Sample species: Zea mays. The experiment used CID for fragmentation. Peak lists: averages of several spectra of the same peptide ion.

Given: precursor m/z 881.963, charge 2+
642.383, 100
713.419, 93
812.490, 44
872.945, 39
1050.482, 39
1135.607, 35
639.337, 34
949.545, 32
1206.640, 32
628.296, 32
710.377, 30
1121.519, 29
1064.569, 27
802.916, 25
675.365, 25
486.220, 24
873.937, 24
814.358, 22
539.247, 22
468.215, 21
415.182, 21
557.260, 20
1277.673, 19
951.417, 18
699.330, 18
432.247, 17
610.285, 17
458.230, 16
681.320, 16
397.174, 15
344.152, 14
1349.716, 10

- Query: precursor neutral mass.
  Result 1761.911 Da; calc: (m/z − 1.00728) × 2.

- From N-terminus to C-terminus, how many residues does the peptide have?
  20 amino acid residues.

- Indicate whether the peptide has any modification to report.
  No, none to report.

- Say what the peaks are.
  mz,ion
432.247,y4
642.383,y6 +PI
713.419,y7 +A
812.490,y8 +V
949.545,y9 +H
1064.569,y10 +D
1135.607,y11 +A
1206.640,y12 +A
1277.673,y13 +A
639.337,y13++
710.377,y15++ +AA
802.916,y18++ +GGA
344.152,b5
486.220,b7 +AA
557.260,b8 +A
628.296,b9 +A
699.330,b10 +A
814.358,b11 +D
951.417,b12 +H
1050.482,b13 +V
1121.519,b14 +A
397.174,b6-H2O
468.215,b7-H2O
539.247,b8-H2O
610.285,b9-H2O
681.320,b10-H2O
458.230,a7
872.945,prec-H2O++

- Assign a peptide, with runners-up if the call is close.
  GTGGAAAAAADHVAPISLGR
How sure: 99%

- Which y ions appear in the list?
  y4, y6, y7, y8, y9, y10, y11, y12, y13, y15 and y18.

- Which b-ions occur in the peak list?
  b5, b7, b8, b9, b10, b11, b12, b13 and b14.

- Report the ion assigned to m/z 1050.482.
  m/z: 1050.482 | Ion: b13 | Description: the first 13 residues (GTGGAAAAAADHV), charge 1+